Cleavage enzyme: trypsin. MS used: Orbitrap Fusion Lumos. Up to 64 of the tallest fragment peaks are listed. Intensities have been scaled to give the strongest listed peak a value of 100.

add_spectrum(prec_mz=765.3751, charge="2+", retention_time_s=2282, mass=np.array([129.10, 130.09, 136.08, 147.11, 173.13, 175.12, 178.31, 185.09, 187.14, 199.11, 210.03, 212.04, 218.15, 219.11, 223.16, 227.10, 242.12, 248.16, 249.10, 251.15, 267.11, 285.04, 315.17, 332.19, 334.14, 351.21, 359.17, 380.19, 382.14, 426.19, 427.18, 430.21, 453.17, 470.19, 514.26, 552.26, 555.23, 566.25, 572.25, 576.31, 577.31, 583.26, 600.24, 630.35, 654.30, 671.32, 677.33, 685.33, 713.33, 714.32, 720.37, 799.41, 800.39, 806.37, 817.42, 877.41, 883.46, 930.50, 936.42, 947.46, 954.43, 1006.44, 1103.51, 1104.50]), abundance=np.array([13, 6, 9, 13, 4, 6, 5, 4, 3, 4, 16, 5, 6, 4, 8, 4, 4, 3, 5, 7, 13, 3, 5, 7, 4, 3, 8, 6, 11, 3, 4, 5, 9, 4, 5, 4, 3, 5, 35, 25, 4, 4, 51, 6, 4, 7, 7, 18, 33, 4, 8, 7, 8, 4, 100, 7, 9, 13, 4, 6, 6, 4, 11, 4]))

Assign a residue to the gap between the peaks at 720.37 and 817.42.
The match is proline (P): gap 97.05, residue mass 97.05.

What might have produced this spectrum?
  FADQ[+0.9840]HIPGSPFNAK [0.98]

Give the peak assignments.
  147.11 y1
  218.15 y2
  332.19 y3
  576.31 y5
  720.37 y7
  817.42 y8
  930.50 y9
  219.11 b2
  334.14 b3
  600.24 b5
  713.33 b6
  954.43 b9
  129.10 y1-H2O
  130.09 y1-NH3
  315.17 y3-NH3
  799.41 y8-H2O
  800.39 y8-NH3
  936.42 b9-H2O
  572.25 a5
  685.33 a6
  185.09 internal SP
  223.16 internal HI-CO
  242.12 internal PGS
  251.15 internal HI
  267.11 internal Q[+0.9840]H
  359.17 internal PFN
  380.19 internal Q[+0.9840]HI
  382.14 internal DQ[+0.9840]H
  430.21 internal PFNA
  453.17 internal ADQ[+0.9840]H

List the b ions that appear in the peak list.
b2, b3, b5, b6 and b9.

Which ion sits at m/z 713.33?
m/z: 713.33 | Ion: b6 | Description: the first 6 residues (FADQHI), charge 1+

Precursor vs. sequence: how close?
Theoretical m/z = 765.3728, thus error = +3.0 ppm.